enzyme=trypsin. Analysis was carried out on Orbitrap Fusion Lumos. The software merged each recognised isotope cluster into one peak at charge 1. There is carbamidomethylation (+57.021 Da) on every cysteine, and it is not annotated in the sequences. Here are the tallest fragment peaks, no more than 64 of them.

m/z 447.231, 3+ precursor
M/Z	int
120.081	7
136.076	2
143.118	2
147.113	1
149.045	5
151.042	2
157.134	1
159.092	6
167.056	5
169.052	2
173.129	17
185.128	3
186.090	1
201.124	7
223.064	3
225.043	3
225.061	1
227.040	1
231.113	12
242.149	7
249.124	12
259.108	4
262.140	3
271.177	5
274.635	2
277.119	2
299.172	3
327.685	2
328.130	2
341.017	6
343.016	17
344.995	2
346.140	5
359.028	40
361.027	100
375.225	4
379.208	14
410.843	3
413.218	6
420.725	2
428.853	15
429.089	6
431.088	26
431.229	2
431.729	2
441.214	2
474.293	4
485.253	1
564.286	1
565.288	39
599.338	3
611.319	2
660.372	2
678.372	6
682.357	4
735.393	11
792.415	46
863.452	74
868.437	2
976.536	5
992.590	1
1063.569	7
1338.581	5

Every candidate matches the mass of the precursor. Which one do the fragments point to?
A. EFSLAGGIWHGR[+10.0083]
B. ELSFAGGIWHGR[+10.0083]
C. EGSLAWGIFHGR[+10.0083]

A; EFSLAGGIWHGR[+10.0083]. Count the b and y ions that match: 11 for A, 8 for B and 3 for C.

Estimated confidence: secure
Explained peaks: 120.08 is immonium F, 159.09 is immonium W, 173.13 is int SL-CO, 185.13 is y1, 201.12 is int SL, 242.15 is y2, 249.12 is a2, 259.11 is b2-H2O, 274.64 is y4-NH3 2+, 277.12 is b2, 299.17 is int LAGG, 346.14 is b3-H2O, 379.21 is y3, 565.29 is y4, 678.37 is y5, 735.39 is y6, 792.42 is y7, 863.45 is y8, 976.54 is y9, 1063.57 is y10